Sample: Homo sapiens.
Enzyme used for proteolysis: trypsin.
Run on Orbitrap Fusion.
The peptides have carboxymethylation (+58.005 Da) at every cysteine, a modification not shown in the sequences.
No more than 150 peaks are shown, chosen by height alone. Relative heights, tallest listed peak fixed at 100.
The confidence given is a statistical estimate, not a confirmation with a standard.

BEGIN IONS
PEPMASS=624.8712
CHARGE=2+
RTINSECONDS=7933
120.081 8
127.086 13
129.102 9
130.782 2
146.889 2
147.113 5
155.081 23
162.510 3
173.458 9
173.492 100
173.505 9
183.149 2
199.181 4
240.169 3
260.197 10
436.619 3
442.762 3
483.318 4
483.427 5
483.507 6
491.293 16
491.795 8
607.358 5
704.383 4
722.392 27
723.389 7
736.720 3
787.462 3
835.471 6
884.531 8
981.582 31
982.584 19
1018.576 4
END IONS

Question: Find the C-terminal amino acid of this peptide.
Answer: K (lysine).

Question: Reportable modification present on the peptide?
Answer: Modifications to report: none.

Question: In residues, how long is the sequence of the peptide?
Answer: Peptide length = 11 residues.

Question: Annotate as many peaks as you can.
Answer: a2 = 127.086, y1-H2O = 129.102, y1 = 147.113, b2 = 155.081, a3 = 240.169, y2 = 260.197, y7++ = 442.762, y8++ = 491.293, y8++ M+1 = 491.795, int. PPWLL = 607.358, int. PPWLLD = 722.392, int. PPWLLD M+1 = 723.389, y6 = 787.462, y7 = 884.531, y8 = 981.582, y8 M+1 = 982.584

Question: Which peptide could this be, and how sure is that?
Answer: {"GPIPPWLLDIK": 0.99}

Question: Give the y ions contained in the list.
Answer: y1, y2, y6, y7 and y8.